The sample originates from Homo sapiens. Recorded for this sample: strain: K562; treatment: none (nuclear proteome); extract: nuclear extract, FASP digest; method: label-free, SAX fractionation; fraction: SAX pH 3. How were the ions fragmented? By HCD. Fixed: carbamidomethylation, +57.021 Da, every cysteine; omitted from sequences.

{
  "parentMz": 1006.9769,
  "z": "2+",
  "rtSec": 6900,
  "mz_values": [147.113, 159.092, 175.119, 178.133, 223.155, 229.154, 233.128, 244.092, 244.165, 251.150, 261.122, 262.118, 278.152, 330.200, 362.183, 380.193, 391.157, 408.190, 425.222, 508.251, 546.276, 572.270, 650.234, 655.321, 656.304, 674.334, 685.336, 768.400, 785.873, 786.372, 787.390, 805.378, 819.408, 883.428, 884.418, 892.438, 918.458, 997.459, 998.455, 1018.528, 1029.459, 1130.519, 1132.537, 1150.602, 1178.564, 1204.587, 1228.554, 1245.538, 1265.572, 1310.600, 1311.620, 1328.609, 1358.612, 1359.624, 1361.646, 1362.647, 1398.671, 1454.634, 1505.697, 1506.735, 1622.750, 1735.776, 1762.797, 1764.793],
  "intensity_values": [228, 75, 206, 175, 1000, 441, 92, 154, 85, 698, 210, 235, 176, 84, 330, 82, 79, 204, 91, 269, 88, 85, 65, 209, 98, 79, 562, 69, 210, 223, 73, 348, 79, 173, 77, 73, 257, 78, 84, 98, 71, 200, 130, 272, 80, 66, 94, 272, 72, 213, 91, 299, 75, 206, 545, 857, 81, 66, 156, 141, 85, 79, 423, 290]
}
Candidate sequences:
  HIEQFLDTNETPYFMK	99%
Modifications: none; Theoretical neutral mass: 2011.9350 Da; Mass error: +2.1 ppm; Intensity explained: 50%; Cleavages seen: 11 of 15; Protein match: X-ray repair cross-complementing protein 5 (XRCC5, P13010); Neutral mass: 2011.939 Da; Residues the ladder does not order: H1-I2, N9-T11, P12-Y13
Assignments: 147.11: y1, 278.15: y2, 425.22: y3, 685.34: y5, 1029.46: y8, 1130.52: y9, 1245.54: y10, 1358.61: y11, 1505.70: y12, 1762.80: y14, 251.15: b2, 380.19: b3, 508.25: b4, 655.32: b5, 768.40: b6, 883.43: b7, 1328.61: b11, 1735.78: b14, 261.12: y2-NH3, 408.19: y3-NH3, 362.18: b3-H2O, 1310.60: b11-H2O, 656.30: b11-NH3^2+, 223.16: a2, 998.46: p-NH3^2+, 244.09: NE internal